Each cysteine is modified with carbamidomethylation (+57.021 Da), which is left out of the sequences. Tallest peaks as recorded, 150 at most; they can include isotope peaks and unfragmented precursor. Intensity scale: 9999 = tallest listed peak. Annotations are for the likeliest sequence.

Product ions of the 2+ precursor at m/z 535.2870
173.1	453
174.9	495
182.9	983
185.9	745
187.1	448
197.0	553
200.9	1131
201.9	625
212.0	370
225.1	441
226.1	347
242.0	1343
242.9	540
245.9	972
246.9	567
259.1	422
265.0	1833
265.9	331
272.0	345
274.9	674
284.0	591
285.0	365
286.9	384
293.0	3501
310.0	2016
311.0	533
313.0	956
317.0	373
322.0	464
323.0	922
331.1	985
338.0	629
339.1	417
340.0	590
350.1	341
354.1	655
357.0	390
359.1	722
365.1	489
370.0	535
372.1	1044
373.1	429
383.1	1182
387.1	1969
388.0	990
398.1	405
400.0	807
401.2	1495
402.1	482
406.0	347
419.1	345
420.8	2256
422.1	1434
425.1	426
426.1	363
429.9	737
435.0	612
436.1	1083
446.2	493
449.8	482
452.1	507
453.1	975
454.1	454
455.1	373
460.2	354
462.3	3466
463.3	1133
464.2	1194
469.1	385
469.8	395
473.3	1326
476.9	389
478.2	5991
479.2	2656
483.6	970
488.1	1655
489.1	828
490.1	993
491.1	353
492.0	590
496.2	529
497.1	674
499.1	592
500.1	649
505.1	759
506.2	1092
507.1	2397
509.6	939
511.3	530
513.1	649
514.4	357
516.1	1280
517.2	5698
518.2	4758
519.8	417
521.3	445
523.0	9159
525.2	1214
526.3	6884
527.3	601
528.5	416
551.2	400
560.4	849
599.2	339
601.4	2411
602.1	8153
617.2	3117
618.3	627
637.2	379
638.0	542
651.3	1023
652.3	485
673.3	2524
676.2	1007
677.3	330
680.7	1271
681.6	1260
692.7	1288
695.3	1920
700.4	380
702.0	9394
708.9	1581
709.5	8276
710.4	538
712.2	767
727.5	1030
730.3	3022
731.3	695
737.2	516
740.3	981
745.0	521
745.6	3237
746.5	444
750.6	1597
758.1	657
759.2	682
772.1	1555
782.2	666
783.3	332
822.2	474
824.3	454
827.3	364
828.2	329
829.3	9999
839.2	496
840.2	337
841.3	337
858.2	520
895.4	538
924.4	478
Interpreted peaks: 212.0: b2, 245.9: y2, 322.0: b3-18, 323.0: b3-17, 340.0: b3, 359.1: y3, 436.1: b4-17, 453.1: b4, 478.2: y8^2, 488.1: y4, 526.3: precursor-18^2, 617.2: y5, 618.3: y5+i, 730.3: y6, 731.3: y6+i, 824.3: b7, 895.4: b8
Peptide matches:
1. NPQLEELAR [fairly confident, 90%]
Chemical formula: C45H76N14O16
Calculated monoisotopic mass: 1068.5564 Da
Error: +2.9 ppm
Explained intensity: 15%
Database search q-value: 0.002

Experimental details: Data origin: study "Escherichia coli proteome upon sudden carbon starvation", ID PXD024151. Sample organism: Escherichia coli. Protease for the digest: trypsin. Run on LTQ Orbitrap Elite, fragmented with CID. Low-resolution MS/MS; allow 0.5 m/z on fragment masses.